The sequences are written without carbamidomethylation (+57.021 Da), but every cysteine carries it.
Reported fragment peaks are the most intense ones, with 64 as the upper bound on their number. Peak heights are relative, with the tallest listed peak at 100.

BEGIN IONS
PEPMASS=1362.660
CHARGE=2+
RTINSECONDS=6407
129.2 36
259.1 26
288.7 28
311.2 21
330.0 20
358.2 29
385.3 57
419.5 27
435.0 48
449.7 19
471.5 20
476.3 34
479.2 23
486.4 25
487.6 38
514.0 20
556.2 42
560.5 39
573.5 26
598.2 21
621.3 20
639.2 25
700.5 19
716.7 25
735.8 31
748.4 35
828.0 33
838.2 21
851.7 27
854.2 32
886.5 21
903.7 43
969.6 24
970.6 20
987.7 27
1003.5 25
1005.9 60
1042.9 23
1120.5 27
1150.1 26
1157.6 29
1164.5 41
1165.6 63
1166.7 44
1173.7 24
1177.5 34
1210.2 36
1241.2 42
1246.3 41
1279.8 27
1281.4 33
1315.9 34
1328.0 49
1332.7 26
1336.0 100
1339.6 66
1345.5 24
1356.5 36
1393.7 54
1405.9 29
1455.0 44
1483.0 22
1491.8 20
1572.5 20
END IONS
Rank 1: IGTSEIDGMTVEVIDPVADYAELMR (probable)
Modified residues: none | Bonds covered: 4 of 24 | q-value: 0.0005 | Protein: phosphoglucomutase (alpha-D-glucose-1,6-bisphosphate-dependent) (pgm, A0A2N9AQ57) | Neutral mass: 2723.305 Da
Assigned peaks:
- a6, 573.5
- b9-H2O, 886.5
- y10, 1164.5
- y11, 1279.8
- b13, 1332.7
- y13, 1491.8

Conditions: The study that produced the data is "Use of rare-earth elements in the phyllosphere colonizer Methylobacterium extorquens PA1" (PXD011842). The sample originates from Methylorubrum extorquens PA1. Conditions of this sample: strain: PA1; material: bacterial cells. Proteins were cut into peptides with trypsin. Mass spectrometer Orbitrap Fusion, fragmentation HCD. Expect fragment mass errors of up to 0.5 m/z.